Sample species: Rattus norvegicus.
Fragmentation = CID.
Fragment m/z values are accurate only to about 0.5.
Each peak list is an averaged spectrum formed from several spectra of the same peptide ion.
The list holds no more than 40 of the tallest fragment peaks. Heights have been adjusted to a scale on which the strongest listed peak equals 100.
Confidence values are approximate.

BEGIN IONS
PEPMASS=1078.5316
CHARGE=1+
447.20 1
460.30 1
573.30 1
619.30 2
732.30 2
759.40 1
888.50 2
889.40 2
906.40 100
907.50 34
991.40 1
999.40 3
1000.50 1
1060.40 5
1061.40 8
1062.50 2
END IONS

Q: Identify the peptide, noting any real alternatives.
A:
* GDFWLLGDR - secure, 99%

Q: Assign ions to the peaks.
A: y7 = 906.40; p-H2O = 1060.40; y7 M+1 = 907.50

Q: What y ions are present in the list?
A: y7.

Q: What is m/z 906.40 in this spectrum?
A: Assignment for m/z 906.40: y7, i.e. the last 7 residues (FWLLGDR), charge 1+.